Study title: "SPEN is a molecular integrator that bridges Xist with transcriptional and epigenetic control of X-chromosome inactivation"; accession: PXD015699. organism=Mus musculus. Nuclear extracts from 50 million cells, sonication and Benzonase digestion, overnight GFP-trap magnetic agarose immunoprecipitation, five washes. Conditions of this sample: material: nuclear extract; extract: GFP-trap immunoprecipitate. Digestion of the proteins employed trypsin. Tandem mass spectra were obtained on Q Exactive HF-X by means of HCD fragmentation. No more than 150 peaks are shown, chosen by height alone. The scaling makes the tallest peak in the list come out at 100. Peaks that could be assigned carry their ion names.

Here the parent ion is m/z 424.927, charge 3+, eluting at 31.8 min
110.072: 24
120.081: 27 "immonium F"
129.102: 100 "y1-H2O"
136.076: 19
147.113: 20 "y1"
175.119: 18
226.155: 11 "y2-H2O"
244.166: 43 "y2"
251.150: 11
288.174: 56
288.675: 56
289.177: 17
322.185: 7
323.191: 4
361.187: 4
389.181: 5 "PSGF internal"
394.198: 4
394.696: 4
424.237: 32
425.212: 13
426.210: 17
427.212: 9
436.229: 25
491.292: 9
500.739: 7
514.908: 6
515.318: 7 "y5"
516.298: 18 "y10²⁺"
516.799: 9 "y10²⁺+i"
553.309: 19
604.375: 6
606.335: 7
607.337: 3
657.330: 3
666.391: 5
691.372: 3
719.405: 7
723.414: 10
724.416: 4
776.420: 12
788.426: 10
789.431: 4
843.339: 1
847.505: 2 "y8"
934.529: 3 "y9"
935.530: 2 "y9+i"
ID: KLPSGFKGTIPK (almost certain)
Bond coverage: 6 of 11; Protein: Death-inducer obliterator 1 (Dido1, Q8C9B9); Precursor neutral mass: 1271.759 Da; Stretches of unproven order: K1-L2, G5-K7, G8-I10